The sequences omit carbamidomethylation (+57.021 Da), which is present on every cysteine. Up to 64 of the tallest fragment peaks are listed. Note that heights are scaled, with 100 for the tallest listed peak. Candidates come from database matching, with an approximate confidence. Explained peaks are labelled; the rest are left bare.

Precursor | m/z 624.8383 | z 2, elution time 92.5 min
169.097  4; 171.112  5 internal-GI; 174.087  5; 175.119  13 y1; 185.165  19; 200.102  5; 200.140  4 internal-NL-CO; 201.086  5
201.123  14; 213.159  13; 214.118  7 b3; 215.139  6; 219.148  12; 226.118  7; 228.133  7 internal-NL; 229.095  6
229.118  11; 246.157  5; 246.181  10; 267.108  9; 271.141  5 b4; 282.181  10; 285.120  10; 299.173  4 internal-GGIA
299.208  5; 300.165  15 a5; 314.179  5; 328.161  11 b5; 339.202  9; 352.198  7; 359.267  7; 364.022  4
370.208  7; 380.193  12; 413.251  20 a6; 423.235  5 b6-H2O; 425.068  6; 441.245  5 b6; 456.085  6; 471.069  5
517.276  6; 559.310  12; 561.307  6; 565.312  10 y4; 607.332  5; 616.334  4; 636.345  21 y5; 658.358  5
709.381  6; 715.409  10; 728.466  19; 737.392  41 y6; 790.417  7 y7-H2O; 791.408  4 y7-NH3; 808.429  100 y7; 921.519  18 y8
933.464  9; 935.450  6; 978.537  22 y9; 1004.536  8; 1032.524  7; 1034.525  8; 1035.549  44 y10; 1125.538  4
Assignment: GGVGGIATAYNLR
Confidence: 99%
Mods: none
Elemental formula: C54H89N17O17
Precursor mass error: -0.1 ppm
Share of listed intensity explained: 52%
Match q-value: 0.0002
Source protein: Sulfide-quinone reductase (sqr, O67931)
Protein positions: 10-22
Neutral mass: 1247.662 Da
Residues the ladder does not order: G1-V3, Y10-L12

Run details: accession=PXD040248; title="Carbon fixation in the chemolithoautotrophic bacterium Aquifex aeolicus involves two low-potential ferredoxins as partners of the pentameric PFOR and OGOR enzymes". This one is from Aquifex aeolicus. Shotgun proteomic profiling of the chemolithoautotrophic hyperthermophile Aquifex aeolicus grown on hydrogen, thiosulfate and CO2, to check which carbon fixation enzymes (reverse TCA cycle, putative Wood-Ljungdahl-like pathway) are produced. These two runs are duplicate total-protein extracts prepared with the S-Trap method; there is no experimental contrast. Recorded for this sample: strain: VF5; material: cells; medium: SME mineral medium with thiosulfate under H2/CO2; time: late exponential phase; extract: total protein extract (5% SDS), S-Trap digestion. The proteins underwent trypsin digestion. Measured on Q Exactive (HCD).